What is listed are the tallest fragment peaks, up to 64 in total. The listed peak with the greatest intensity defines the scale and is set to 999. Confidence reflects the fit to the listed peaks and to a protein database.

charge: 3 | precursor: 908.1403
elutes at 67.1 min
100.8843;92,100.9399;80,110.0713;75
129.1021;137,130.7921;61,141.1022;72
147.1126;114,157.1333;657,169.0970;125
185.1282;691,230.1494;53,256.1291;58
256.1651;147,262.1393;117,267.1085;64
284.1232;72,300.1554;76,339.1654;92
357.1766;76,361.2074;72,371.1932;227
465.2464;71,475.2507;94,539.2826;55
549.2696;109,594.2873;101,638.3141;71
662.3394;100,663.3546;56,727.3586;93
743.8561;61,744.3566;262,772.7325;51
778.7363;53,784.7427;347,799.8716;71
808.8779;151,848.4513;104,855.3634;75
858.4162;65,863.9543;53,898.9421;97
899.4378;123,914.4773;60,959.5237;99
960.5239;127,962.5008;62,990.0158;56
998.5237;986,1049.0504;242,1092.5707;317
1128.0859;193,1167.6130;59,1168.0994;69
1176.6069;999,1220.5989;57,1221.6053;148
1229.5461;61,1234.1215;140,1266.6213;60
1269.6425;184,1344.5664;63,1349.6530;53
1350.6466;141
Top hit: ALADPASTPATFGRPGHINPLYAQEK, probability 98%
Modifications: none
Chemical formula: C122H188N34O37
Monoisotopic mass: 2721.3875 Da
Bonds covered: 14 of 25
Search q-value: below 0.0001
Order taken from the database: A1-L2, P9-A10, F12-I18, P20-L21, A23-E25
Assignments:
147.1126 y1
475.2507 y4
638.3141 y5
848.4513 y7
962.5008 y8
863.9543 y15^2
914.4773 y16^2
998.5237 y18^2
1049.0504 y19^2
1092.5707 y20^2
1128.0859 y21^2
1176.6069 y22^2
1234.1215 y23^2
185.1282 b2
256.1651 b3
371.1932 b4
539.2826 b6
727.3586 b8
129.1021 y1-H2O
990.0158 y18-NH3^2
1167.6130 y22-H2O^2
1168.0994 y22-NH3^2
157.1333 a2
141.1022 int(PA-CO)
169.0970 int(PA)
256.1291 int(PAS)
284.1232 int(ADP)
300.1554 int(LAD)
357.1766 int(PAST)
110.0713 Imm-H
Further peaks fit a co-eluting peptide: VVEHEC[Carbamidomethyl]TPSILGMVDK, 2+, precursor 907.44. Ions: y2 262.1393, y3 361.2074, b4 465.2464, y5 549.2696, b5 594.2873, b7 855.3634, y9 959.5237, y11 1220.5989

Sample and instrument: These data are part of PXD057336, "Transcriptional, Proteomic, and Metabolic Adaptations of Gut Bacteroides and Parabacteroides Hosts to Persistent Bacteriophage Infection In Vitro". Proteolytic enzyme: trypsin. Spectra were acquired by HCD fragmentation; the instrument was Orbitrap Exploris 480.